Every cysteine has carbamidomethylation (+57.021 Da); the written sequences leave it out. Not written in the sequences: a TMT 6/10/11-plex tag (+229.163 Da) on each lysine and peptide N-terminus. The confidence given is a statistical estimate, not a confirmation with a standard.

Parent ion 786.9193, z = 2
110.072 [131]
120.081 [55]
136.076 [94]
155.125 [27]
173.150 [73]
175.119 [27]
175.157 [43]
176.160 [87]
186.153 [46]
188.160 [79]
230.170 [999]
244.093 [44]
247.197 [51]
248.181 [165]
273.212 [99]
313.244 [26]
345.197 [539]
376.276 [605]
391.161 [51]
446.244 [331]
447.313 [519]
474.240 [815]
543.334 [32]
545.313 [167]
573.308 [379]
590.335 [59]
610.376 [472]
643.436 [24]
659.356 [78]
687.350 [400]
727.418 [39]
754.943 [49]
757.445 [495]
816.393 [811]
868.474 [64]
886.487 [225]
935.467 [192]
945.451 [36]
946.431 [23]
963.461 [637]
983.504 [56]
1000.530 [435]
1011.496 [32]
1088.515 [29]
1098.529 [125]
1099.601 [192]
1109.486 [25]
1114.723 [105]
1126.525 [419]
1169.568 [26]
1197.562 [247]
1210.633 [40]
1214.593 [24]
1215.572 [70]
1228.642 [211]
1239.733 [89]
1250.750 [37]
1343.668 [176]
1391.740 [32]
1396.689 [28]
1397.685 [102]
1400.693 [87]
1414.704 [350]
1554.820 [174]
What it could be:
#1 DEVNEFYAK (prob. 99%)
Calculated mass: 1571.8237 Da; Mass error: +0.2 ppm; Cleavages seen: 8 of 8; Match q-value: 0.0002; Order not fixed by the main ion series: none
Fragment matches: 376.28 -> y1, 447.31 -> y2, 610.38 -> y3, 757.45 -> y4, 886.49 -> y5, 1000.53 -> y6, 1099.60 -> y7, 1228.64 -> y8, 345.20 -> b1, 474.24 -> b2, 573.31 -> b3, 687.35 -> b4, 816.39 -> b5, 963.46 -> b6, 1126.53 -> b7, 1197.56 -> b8, 868.47 -> y5-H2O, 983.50 -> y6-NH3, 1210.63 -> y8-H2O, 945.45 -> b6-H2O, 946.43 -> b6-NH3, 446.24 -> a2, 545.31 -> a3, 659.36 -> a4, 935.47 -> a6, 1098.53 -> a7, 1169.57 -> a8, 244.09 -> internal NE, 391.16 -> internal NEF, 120.08 -> F immonium, 136.08 -> Y immonium, 230.17 -> tag ion

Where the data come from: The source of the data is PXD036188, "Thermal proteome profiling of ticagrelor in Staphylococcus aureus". Source species: Staphylococcus aureus. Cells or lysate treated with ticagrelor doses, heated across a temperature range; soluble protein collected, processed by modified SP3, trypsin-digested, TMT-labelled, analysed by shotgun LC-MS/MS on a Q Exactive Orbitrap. Sample conditions: tmt mix: ticagrelor doses and temperatures (2D thermal proteome profiling). Proteins were subjected to digestion with trypsin. Run on Q Exactive.